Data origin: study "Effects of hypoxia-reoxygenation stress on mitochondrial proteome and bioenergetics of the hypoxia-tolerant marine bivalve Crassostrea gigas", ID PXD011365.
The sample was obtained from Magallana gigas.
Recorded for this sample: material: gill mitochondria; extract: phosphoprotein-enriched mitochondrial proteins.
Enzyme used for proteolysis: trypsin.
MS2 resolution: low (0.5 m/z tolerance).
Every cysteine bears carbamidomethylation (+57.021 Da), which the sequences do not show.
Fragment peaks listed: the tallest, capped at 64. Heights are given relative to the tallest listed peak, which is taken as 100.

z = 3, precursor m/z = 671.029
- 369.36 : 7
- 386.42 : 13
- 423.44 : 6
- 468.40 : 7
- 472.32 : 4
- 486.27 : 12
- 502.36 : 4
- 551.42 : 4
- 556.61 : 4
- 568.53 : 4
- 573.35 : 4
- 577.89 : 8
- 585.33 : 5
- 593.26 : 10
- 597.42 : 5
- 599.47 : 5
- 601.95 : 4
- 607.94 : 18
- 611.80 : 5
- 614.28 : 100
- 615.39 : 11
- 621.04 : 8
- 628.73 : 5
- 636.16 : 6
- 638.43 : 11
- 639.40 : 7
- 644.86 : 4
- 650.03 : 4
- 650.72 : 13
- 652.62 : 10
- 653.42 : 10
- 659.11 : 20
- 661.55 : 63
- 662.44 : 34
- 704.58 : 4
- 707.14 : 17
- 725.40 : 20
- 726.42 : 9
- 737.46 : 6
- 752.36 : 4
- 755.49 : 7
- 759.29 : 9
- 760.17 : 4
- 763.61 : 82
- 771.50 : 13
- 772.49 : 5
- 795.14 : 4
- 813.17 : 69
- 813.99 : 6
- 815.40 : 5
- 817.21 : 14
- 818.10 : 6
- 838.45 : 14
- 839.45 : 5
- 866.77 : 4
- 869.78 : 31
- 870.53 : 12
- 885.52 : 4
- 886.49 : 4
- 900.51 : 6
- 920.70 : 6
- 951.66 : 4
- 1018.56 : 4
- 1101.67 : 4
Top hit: DGTLVIRPDSGEPTEVVVK
Est. probability: 0.90
Runners-up: none close
PTMs: none | Molecular formula: C87H147N23O31 | Calculated monoisotopic mass: 2010.0633 Da | Bond coverage: 8 of 18 | Neutral mass: 2010.065 Da
Explained peaks: 386.42 y7^2+ | 486.27 b5 | 573.35 y5 | 599.47 b6 | 621.04 b12^2+ | 707.14 y13^2+ | 737.46 b7-H2O | 755.49 b7 | 763.61 y14^2+ | 771.50 y7 | 772.49 y7 isotope | 813.17 y15^2+ | 869.78 y16^2+ | 900.51 y8